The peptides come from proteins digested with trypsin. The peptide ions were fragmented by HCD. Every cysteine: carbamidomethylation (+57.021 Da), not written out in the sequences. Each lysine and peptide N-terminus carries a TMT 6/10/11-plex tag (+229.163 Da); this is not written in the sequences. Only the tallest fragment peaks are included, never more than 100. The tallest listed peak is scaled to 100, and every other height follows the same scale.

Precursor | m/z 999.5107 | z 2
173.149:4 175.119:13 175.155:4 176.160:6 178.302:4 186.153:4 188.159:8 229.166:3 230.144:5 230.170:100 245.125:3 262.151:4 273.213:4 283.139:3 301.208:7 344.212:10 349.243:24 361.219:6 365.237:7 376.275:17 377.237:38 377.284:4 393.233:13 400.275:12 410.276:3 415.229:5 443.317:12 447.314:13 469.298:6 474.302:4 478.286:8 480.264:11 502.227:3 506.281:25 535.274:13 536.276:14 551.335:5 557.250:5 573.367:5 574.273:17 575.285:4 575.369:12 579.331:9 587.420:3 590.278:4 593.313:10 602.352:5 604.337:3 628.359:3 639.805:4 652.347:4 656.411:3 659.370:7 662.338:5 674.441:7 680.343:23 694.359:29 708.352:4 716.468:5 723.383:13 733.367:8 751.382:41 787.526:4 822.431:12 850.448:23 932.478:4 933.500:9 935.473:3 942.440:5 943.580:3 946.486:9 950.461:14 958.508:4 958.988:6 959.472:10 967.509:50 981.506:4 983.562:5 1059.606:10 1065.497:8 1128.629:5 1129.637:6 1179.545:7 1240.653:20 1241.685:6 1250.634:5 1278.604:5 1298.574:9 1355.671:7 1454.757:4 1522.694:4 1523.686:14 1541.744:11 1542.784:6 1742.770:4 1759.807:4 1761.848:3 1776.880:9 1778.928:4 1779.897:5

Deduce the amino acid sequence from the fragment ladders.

Given a precursor m/z of 999.5107 and a charge of 2+, the neutral mass equals 1997.007 Da.

y ions in order from the C-terminus, measured from water plus a proton (19.018):
y1 175.119: +156.101 = R
y2 262.151: +87.032 = S
y3 361.219: +99.068 = V
y4 474.302: +113.083 = L/I
y5 573.367: +99.065 = V
Interval from the last y ion to the full peptide (MH+): 1424.65 = an unresolved gap

b series from the N-terminal end, starting value H+ (1.007):
b1 393.233: +392.226 = Y with the terminal +229.16
b2 480.264: +87.031 = S
b3 579.331: +99.067 = V
b4 694.359: +115.028 = D
b ion 1065.497: +371.138 = an unresolved gap
b ion 1179.545: +114.048 = N
b ion 1278.604: +99.059 = V

From b 1278.604, y 573.367 and the neutral mass: 147.05 = M(+15.99)

So far the sequence reads YSVD<371.138>NVM[+15.9949]VLVSR, with masses in place of the unread parts. Each L may be isoleucine.

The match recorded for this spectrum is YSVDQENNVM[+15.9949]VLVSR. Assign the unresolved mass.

371.138: QEN, 371.144 by calculation
Total: 1997.009 Da calculated, 1997.007 Da from the precursor.

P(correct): 99%
Ions assigned: 175.12 [y1], 230.17 [whole tag], 245.13 [y2-17], 262.15 [y2], 361.22 [y3], 365.24 [a1], 393.23 [b1], 474.30 [y4], 480.26 [b2], 551.34 [a3], 573.37 [y5], 579.33 [b3], 656.41 [y6-64], 694.36 [b4], 967.51 [parent-64^2+], 983.56 [y9-64], 1065.50 [b7], 1179.55 [b8], 1240.65 [y11-64], 1278.60 [b9], 1454.76 [y13-64]